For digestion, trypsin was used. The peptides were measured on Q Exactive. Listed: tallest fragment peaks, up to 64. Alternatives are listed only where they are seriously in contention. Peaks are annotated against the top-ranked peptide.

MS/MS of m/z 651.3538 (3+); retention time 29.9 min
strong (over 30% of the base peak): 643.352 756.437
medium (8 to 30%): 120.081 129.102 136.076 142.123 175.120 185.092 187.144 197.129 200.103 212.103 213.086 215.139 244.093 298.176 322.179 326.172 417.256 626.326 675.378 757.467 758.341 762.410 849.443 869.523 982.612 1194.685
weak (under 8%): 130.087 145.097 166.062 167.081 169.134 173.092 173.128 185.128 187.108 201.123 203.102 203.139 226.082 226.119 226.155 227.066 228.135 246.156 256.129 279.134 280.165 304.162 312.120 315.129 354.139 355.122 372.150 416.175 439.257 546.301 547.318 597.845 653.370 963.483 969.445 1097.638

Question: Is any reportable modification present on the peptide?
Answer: No.

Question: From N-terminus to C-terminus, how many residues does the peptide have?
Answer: 17 amino acid residues.

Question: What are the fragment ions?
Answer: 145.10 TA-CO internal; 173.09 TA internal; 175.12 y1; 185.09 PD-CO internal; 187.14 a2; 197.13 b2-H2O; 200.10 AQ internal; 203.10 TT internal; 213.09 PD internal; 215.14 b2; 226.12 QP internal; 244.09 QD internal; 298.18 b3-H2O; 315.13 AQD internal; 322.18 y5 2+; 326.17 PDL internal; 372.15 QDQ internal; 416.18 TAQD internal; 417.26 y3; 439.26 PDLL internal; 546.30 y4; 597.85 y10 2+; 626.33 y5-NH3; 643.35 y5; 653.37 y11-NH3 2+; 756.44 y6; 869.52 y7; 982.61 y8; 1097.64 y9; 1194.69 y10

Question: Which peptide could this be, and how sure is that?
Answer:
#1 ITTAQDQPDLLLPENKR, probability 0.99

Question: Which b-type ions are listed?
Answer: b2.

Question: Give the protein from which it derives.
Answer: ATP-dependent 6-phosphofructokinase (AA0117_g11589, A0A177DWL8, Alternaria alternata), residues 386 to 402.

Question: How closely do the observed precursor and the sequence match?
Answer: Against the calculated m/z of 651.3531, the error is +1.1 ppm.